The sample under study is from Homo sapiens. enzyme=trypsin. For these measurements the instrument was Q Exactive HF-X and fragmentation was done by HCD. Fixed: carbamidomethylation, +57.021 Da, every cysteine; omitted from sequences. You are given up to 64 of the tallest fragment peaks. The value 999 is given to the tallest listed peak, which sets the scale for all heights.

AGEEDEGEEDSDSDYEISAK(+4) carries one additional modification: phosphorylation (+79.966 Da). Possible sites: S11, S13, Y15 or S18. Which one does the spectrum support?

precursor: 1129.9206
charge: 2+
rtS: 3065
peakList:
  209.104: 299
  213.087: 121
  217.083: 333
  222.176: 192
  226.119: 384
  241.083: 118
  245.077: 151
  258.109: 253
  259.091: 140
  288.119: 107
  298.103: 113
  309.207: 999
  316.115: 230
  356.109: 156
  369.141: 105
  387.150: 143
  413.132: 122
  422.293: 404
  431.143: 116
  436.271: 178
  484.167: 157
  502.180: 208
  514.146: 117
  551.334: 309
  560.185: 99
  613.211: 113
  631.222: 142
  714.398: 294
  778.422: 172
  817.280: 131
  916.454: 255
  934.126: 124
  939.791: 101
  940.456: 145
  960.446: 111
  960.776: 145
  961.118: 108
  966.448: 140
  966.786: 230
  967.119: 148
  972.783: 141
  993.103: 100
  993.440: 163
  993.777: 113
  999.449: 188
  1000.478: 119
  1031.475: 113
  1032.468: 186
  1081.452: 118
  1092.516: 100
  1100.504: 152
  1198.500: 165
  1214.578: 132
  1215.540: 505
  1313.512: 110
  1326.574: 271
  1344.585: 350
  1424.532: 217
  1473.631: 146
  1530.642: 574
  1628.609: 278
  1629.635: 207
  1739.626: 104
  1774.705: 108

Localization to S11 is in line with y8 at 916.454 and y9 at 1031.475; localization to S13 is not. The evidence from y6 at 714.398, y8 at 916.454 and y9 at 1031.475 fits S11 and not Y15. Localization to S11 is in line with y3 at 309.207, y4 at 422.293 and y5 at 551.334; localization to S18 is not. The site is S11: AGEEDEGEEDS(ph)DSDYEISAK(+4).

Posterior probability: 0.98
Explained peaks: 222.176: y2, 309.207: y3, 422.293: y4, 551.334: y5, 714.398: y6, 916.454: y8, 1031.475: y9, 1313.512: y11, 1628.609: y14, 258.109: b3, 387.150: b4, 502.180: b5, 631.222: b6, 817.280: b8, 1100.504: y10-H3PO4, 1215.540: y11-H3PO4, 1344.585: y12-H3PO4, 1424.532: y12-H2O, 1473.631: y13-H3PO4, 1530.642: y14-H3PO4, 1739.626: y15-H2O, 1774.705: y16-H3PO4, 369.141: b4-H2O, 484.167: b5-H2O, 613.211: b6-H2O, 217.083: internal-ED-CO, 241.083: internal-EE-H2O, 245.077: internal-ED, 259.091: internal-EE, 298.103: internal-GEE-H2O, 316.115: internal-GEE, 431.143: internal-GEED